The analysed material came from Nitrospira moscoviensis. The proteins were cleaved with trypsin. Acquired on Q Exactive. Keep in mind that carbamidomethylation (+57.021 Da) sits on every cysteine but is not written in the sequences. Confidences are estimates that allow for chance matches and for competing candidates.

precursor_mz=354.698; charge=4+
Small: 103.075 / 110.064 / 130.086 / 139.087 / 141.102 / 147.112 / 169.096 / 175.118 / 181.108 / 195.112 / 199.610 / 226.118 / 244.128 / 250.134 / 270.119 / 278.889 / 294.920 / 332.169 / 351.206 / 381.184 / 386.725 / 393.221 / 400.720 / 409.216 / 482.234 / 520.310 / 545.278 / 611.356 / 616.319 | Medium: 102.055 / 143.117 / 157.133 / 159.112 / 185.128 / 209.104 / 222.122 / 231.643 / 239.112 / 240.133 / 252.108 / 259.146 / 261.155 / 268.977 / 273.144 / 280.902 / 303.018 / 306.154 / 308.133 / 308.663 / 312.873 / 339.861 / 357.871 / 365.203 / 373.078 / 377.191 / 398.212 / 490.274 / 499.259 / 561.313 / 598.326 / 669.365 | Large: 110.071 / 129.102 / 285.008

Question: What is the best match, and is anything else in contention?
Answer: {"EKPAHALAVTHNK": "99%"}

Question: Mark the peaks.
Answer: a1 = 102.055 | Imm-H = 110.071 | y1-H2O = 129.102 | y1-NH3 = 130.086 | y1 = 147.112 | b3-H2O++ = 169.096 | y3++ = 199.610 | b2-H2O = 240.133 | y2-NH3 = 244.128 | y4++ = 250.134 | y2 = 261.155 | b5-H2O++ = 273.144 | internal-PAH = 306.154 | b6-H2O++ = 308.663 | b7-H2O++ = 365.203 | internal-PAHA = 377.191 | y3-NH3 = 381.184 | internal-AHAL = 393.221 | y3 = 398.212 | b8-H2O++ = 400.720 | internal-AVTH = 409.216 | y4-NH3 = 482.234 | internal-PAHAL = 490.274 | y4 = 499.259 | b5-H2O = 545.278 | internal-PAHALA = 561.313 | y5 = 598.326 | b6-H2O = 616.319 | y6 = 669.365

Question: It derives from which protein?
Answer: Lipoprotein (NITMOv2_4118, A0A0K2GHS3), residues 91 to 103.

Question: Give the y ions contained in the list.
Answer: y1, y2, y3, y4, y5 and y6.